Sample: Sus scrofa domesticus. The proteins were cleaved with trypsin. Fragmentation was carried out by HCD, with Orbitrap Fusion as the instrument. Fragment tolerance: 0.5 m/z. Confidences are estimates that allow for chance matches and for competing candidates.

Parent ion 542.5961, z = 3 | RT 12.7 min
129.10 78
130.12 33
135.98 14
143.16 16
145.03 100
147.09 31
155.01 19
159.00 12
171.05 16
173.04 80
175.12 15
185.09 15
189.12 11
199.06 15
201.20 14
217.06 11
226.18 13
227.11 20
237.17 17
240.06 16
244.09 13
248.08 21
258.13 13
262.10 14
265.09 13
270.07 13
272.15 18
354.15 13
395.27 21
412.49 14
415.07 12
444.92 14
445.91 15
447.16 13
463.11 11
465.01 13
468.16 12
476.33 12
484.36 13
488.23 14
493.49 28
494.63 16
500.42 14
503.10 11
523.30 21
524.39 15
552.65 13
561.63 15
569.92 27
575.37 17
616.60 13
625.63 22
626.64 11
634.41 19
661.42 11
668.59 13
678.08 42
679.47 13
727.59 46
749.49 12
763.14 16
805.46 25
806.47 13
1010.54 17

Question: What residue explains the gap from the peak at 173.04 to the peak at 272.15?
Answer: Difference 99.11, in line with valine (V) (residue mass 99.07).

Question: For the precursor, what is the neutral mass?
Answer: The expression (m/z − 1.00728) × 3 evaluates to 1624.766 Da.

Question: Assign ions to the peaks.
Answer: [(129.10, "y1-H2O"), (145.03, "a2"), (147.09, "y1"), (173.04, "b2"), (248.08, "y2"), (262.10, "y5++"), (272.15, "b3"), (395.27, "y3"), (488.23, "b5"), (523.30, "y5"), (569.92, "y10++"), (634.41, "y11++"), (678.08, "y12++"), (727.59, "y13++"), (763.14, "y14++"), (1010.54, "y9")]

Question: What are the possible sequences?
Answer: TAVSEKDDQEGAFTK
Conf.: 99%
Runners-up: none in contention

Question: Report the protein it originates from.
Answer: Bleomycin hydrolase (A0A481BM67), residues 495 to 509; number of other genes with the same peptide: 2.

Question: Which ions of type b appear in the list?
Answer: b2, b3 and b5.

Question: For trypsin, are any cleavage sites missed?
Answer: 1; cleavage was missed after K6.